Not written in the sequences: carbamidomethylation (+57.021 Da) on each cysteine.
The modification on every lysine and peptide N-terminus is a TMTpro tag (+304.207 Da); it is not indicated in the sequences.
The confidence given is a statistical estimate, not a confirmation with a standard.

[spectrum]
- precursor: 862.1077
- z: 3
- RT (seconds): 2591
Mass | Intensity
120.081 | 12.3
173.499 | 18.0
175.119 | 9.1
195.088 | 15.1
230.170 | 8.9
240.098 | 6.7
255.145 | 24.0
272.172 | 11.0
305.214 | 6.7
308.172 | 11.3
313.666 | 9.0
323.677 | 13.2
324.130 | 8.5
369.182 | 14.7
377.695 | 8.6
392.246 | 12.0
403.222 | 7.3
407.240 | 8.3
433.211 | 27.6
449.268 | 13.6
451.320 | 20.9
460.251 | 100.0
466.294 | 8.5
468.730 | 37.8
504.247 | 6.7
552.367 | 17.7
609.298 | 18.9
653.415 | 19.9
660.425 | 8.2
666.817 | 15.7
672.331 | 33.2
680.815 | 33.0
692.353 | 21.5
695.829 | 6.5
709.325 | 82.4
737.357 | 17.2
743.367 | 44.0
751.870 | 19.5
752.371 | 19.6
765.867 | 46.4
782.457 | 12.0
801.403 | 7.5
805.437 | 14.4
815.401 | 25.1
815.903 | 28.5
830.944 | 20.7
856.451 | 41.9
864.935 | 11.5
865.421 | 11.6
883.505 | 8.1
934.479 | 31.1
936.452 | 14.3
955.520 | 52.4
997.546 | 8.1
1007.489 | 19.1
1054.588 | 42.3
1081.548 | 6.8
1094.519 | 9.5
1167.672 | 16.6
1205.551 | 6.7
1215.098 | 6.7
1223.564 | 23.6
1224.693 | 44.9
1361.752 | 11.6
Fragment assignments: 175.119 y1, 195.088 internal HG, 255.145 y2-NH3, 272.172 y2, 305.214 whole tag, 308.172 internal HGL, 324.130 internal EHG, 392.246 b1, 407.240 internal HGLV, 449.268 b2, 460.251 y4, 609.298 b3, 672.331 y6, 680.815 b10++, 709.325 b11++, 737.357 b4, 743.367 y7, 765.867 b12++, 815.401 b13++, 815.903 b13++ isotope, 856.451 y8, 864.935 b14++, 865.421 b5, 936.452 b6, 955.520 y9, 1007.489 b7, 1054.588 y10, 1094.519 b8, 1167.672 y11, 1205.551 b9-H2O, 1223.564 b9, 1224.693 y12, 1361.752 y13
Rank 1: SGCQQAASEHGLVVIAPDTSPR (confidence 0.99)
Molecular formula: C102[13C]7H179N31[15N]2O37S | Error: -0.9 ppm | Protein match: S-formylglutathione hydrolase (Esd, B0BNE5) | Location: 65-86 | Measured neutral mass: 2583.301 Da

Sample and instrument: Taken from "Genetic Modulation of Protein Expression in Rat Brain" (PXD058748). The sample comes from Rattus norvegicus. Experimental condition: material: whole brain. The digesting enzyme was trypsin. Spectra were recorded on Orbitrap Fusion using HCD fragmentation.